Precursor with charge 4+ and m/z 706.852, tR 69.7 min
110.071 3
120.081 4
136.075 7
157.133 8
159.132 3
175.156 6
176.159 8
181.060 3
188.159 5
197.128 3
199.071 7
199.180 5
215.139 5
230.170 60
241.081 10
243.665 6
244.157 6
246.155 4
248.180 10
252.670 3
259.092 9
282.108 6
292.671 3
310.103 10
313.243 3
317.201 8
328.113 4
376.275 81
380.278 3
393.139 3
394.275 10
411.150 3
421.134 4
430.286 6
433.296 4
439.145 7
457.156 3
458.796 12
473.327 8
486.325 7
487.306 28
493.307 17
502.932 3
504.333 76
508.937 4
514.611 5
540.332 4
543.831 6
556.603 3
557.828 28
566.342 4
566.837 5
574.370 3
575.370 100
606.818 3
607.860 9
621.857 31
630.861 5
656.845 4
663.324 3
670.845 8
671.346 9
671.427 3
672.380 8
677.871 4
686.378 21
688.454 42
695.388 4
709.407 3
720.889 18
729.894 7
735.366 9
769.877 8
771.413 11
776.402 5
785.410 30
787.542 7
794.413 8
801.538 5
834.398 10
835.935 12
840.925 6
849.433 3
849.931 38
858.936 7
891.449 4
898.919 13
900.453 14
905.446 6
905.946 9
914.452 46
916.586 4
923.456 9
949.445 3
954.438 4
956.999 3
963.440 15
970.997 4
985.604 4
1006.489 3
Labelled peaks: 376.275 y1 +K[+229.1629]; 504.333 y2 +Q; 252.670 y2++; 575.370 y3 +A; 688.454 y4 +L; 801.538 y5 +I; 317.201 b1 +[+229.1629]-S; 430.286 b2 +L; 787.542 b3 +K[+229.1629]; 394.275 b3++; 916.586 b4 +E; 458.796 b4++; 606.818 b6++ +S[+79.9663]E; 670.845 b7++ +Q; 735.366 b8++ +E; 486.325 y2-H2O; 487.306 y2-NH3; 244.157 y2-NH3++; 671.427 y4-NH3; 985.604 b5-H3PO4; 493.307 b5-H3PO4++; 557.828 b6-H3PO4++; 621.857 b7-H3PO4++; 686.378 b8-H3PO4++; 769.877 b9-H3PO4++; 834.398 b10-H3PO4++; 898.919 b11-H3PO4++; 963.440 b12-H3PO4++; 241.081 int(EE-H2O); 259.092 int(EE); 230.170 intact tag; 671.346 b7++ iso1
Likeliest peptide: [+229.1629]-SLK[+229.1629]ES[+79.9663]EQES[+79.9663]EEEILAQK[+229.1629], 0.99
Mods: a TMT 6/10/11-plex tag on the N-terminus, a TMT 6/10/11-plex tag on K3, phosphorylation on S5, phosphorylation on S9 and a TMT 6/10/11-plex tag on K17 | Elemental formula: C106[13C]12H199N24[15N]3O47P2 | Monoisotopic mass: 2823.3801 Da | Share of listed intensity explained: 58% | Bonds covered: 12 of 16 | Precursor neutral mass: 2823.379 Da | Order not shown by the fragments: S5-E6, S9-E12

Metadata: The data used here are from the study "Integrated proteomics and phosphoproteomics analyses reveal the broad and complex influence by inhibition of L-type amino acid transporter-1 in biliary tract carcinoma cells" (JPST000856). Sampled organism(s): Homo sapiens. Sample conditions: strain: KKU-213; material: biliary tract cancer cells; extract: IMAC phosphopeptide enrichment. The sample was digested using trypsin. Instrument for these spectra: Q Exactive.